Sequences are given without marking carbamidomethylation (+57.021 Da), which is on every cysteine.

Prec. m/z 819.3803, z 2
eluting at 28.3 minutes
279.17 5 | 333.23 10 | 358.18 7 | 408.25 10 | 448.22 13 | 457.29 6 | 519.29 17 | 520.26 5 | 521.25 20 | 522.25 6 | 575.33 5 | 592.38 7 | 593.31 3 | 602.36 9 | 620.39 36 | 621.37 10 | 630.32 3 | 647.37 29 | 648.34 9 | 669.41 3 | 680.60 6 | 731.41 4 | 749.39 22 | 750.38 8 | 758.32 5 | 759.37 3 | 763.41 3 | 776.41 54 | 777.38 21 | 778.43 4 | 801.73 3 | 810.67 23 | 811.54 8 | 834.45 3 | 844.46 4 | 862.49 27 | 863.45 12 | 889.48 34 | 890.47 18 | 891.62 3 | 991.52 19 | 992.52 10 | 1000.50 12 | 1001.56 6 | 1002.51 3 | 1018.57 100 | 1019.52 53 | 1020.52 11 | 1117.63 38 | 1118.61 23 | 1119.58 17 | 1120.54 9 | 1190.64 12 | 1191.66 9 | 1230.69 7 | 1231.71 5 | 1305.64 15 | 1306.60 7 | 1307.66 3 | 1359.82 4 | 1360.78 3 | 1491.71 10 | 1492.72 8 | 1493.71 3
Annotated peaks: 333.23: y(3)+ | 448.22: y(4)+ | 519.29: y(5)+ | 647.37: y(6)+ | 776.41: y(7)+ | 889.48: y(8)+ | 1018.57: y(9)+ | 1117.63: y(10)+ | 1230.69: y(11)+ | 1359.82: y(12)+ | 680.60: y(12)++ | 279.17: b(2)+ | 408.25: b(3)+ | 521.25: b(4)+ | 620.39: b(5)+ | 749.39: b(6)+ | 862.49: b(7)+ | 991.52: b(8)+ | 1119.58: b(9)+ | 1190.64: b(10)+ | 1305.64: b(11)+ | 1491.71: b(13)+ | 630.32: y(6)-NH3+ | 758.32: y(7)-H2O+ | 1000.50: y(9)-H2O+ | 602.36: b(5)-H2O+ | 731.41: b(6)-H2O+ | 844.46: b(7)-H2O+ | 592.38: a(5)+ | 834.45: a(7)+ | 810.67: precursor-H2O++ | 520.26: y(5)+ isotope | 522.25: b(4)+ isotope | 621.37: b(5)+ isotope | 648.34: y(6)+ isotope | 750.38: b(6)+ isotope | 777.38: y(7)+ isotope | 863.45: b(7)+ isotope | 890.47: y(8)+ isotope | 992.52: b(8)+ isotope | 1019.52: y(9)+ isotope | 1118.61: y(10)+ isotope | 1120.54: b(9)+ isotope | 1191.66: b(10)+ isotope | 1231.71: y(11)+ isotope | 1306.60: b(11)+ isotope | 1360.78: y(12)+ isotope | 1492.72: b(13)+ isotope
Sequence: YDELVEIEQADGEK
Match confidence: confident, 99%
Lower-ranked matches: none in contention
Chemical formula: C70H108N16O29; Monoisotopic mass: 1636.7468 Da; Error: -0.5 ppm; Share of listed intensity explained: 92%; Bonds covered: 11 of 13; Measured neutral mass: 1636.746 Da; Residues the ladder does not order: Y1-D2, G12-E13

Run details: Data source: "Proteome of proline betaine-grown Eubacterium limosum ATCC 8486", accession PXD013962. In terms of species, the sample is from Eubacterium limosum. The sample: strain: ATCC 8486; material: cells; medium: defined medium with 50 mM proline betaine; treatment: growth substrate proline betaine. Peptides were produced with trypsin as the protease. The instrument in this experiment was Orbitrap Fusion. Fragment m/z values are accurate only to about 0.5.